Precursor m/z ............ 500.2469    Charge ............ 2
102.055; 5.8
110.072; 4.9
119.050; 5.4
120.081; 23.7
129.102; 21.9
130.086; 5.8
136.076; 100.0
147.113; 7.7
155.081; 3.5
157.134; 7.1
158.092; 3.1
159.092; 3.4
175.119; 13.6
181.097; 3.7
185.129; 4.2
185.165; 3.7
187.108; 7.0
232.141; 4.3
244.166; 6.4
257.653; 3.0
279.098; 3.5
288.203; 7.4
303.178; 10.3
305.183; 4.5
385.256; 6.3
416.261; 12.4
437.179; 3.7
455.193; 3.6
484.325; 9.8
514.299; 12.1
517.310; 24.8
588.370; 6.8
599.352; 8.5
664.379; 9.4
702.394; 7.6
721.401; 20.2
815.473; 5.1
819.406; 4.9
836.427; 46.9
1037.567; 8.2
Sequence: YN[+0.9840]GFTLAGR
Match confidence: 99%
Alternatives: nothing close
Mods: deamidation on N2; Elemental formula: C45H66N12O14; Theoretical neutral mass: 998.4821 Da; Share of listed intensity explained: 63%; Cleavages seen: 8 of 8; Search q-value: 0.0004; From protein: RNA-binding protein, putative (Tb10.61.3200, Q388M7); Location: 67-75; Taxon: Trypanosoma brucei; Precursor neutral mass: 998.479 Da
Fragment annotation:
- 120.081: imm(F)
- 136.076: imm(Y)
- 157.134: int LA-28
- 158.092: y1-17
- 175.119: y1
- 185.129: int LA
- 232.141: y2
- 279.098: b2
- 303.178: y3
- 416.261: y4
- 517.310: y5
- 664.379: y6
- 721.401: y7
- 819.406: y8-17
- 836.427: y8

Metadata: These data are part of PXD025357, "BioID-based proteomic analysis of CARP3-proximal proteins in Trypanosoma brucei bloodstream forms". The specimen is from Trypanosoma brucei. Recorded for this sample: material: cells; time: bloodstream form. Protease used: trypsin. The mass spectrometer was Q Exactive. Fragment m/z values are singly charged equivalents where a charge could be assigned, and as recorded otherwise.